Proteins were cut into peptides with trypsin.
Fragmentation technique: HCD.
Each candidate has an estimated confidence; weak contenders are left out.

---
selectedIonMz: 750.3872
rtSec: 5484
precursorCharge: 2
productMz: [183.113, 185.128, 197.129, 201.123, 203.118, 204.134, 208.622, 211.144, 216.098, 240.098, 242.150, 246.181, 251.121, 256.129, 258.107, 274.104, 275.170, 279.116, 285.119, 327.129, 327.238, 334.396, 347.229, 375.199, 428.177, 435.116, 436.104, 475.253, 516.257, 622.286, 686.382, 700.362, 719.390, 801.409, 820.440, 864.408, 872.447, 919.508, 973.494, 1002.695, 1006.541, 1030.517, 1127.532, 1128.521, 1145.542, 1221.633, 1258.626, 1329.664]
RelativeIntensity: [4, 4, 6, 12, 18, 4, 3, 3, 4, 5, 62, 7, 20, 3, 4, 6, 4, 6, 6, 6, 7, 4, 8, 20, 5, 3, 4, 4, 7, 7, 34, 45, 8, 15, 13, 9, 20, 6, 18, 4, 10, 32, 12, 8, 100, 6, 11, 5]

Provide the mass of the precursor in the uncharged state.
Result 1498.760 Da; calc: (m/z − 1.00728) × 2.

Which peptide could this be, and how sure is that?
AVAIN(deam)GTATPLDAER
Match probability: 99%

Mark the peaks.
  375.199 y3
  700.362 y6
  801.409 y7
  872.447 y8
  973.494 y9
  1030.517 y10
  1145.542 y11
  1258.626 y12
  1329.664 y13
  242.150 b3
  1127.532 y11-H2O
  1128.521 y11-NH3
  185.128 int(AI)
  211.144 int(PL)
  274.104 int(N(deam)GT)

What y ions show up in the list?
y3, y6, y7, y8, y9, y10, y11, y12 and y13.

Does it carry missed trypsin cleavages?
No missed cleavages.

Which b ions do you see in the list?
b3.